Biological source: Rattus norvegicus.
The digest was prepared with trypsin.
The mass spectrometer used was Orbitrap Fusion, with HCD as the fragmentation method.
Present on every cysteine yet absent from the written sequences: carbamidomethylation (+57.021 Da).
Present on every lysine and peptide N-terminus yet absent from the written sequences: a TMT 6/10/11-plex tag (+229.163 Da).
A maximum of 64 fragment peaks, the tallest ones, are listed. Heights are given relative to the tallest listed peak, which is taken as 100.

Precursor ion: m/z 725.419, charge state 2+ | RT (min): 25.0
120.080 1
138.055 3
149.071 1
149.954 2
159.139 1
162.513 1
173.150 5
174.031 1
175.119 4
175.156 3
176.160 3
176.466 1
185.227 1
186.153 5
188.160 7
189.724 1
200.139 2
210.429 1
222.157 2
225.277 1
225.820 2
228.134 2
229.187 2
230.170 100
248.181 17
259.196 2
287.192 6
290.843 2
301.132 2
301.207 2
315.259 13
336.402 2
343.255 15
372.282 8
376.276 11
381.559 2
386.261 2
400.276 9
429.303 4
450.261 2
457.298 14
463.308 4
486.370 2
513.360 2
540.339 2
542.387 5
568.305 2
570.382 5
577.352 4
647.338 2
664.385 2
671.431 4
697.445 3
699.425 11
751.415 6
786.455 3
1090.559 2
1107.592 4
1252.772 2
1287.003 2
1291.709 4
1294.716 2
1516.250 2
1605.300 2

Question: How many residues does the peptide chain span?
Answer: Residue count: 9.

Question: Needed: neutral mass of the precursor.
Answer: 1448.823 Da, where the mass equals 2 times (m/z − 1.00728).

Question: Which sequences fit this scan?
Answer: LNLESSNSK, very strong, 99%

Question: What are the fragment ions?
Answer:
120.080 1 unassigned
138.055 3 unassigned
149.071 1 unassigned
149.954 2 unassigned
159.139 1 unassigned
162.513 1 unassigned
173.150 5 unassigned
174.031 1 unassigned
175.119 4 unassigned
175.156 3 unassigned
176.160 3 unassigned
176.466 1 unassigned
185.227 1 unassigned
186.153 5 unassigned
188.160 7 unassigned
189.724 1 unassigned
200.139 2 unassigned
210.429 1 unassigned
222.157 2 unassigned
225.277 1 unassigned
225.820 2 unassigned
228.134 2 unassigned
229.187 2 unassigned
230.170 100 intact tag
248.181 17 unassigned
259.196 2 unassigned
287.192 6 unassigned
290.843 2 unassigned
301.132 2 unassigned
301.207 2 unassigned
315.259 13 a1
336.402 2 unassigned
343.255 15 b1
372.282 8 unassigned
376.276 11 y1
381.559 2 unassigned
386.261 2 unassigned
400.276 9 unassigned
429.303 4 a2
450.261 2 unassigned
457.298 14 b2
463.308 4 y2
486.370 2 unassigned
513.360 2 unassigned
540.339 2 unassigned
542.387 5 a3
568.305 2 unassigned
570.382 5 b3
577.352 4 y3
647.338 2 unassigned
664.385 2 y4
671.431 4 a4
697.445 3 unassigned
699.425 11 b4
751.415 6 y5
786.455 3 b5
1090.559 2 y8-NH3
1107.592 4 y8
1252.772 2 unassigned
1287.003 2 unassigned
1291.709 4 unassigned
1294.716 2 unassigned
1516.250 2 unassigned
1605.300 2 unassigned

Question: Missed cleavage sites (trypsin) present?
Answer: Zero.

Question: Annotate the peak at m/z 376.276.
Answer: m/z 376.276 represents y1, namely the last residue (K), charge 1+.

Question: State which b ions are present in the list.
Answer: b1, b2, b3, b4 and b5.